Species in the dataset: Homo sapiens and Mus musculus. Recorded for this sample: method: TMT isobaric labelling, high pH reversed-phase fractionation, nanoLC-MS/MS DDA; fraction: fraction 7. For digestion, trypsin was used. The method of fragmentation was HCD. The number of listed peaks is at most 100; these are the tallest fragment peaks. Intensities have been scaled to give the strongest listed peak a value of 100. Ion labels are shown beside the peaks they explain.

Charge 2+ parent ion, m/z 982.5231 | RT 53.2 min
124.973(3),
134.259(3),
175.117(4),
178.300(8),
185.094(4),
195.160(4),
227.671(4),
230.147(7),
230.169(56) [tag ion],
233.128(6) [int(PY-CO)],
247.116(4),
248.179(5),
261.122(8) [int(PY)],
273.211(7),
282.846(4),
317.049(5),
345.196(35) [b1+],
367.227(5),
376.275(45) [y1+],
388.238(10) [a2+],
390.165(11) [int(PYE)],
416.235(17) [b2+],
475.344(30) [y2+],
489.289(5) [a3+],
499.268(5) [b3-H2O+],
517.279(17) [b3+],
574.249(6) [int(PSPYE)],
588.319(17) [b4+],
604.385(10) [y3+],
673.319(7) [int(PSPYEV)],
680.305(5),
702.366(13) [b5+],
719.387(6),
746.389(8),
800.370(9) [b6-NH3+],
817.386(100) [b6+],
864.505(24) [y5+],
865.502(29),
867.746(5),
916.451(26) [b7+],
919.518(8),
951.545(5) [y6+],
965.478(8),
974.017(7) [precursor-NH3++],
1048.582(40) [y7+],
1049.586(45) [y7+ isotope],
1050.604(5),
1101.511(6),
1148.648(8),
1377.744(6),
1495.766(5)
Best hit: [TMT6plex]-DATANDVPSPYEVK[TMT6plex]
Match confidence: 0.99
Chemical formula: C81[13C]8H140N18[15N]2O29 | Precursor mass error: +0.6 ppm | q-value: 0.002 | Measured neutral mass: 1963.032 Da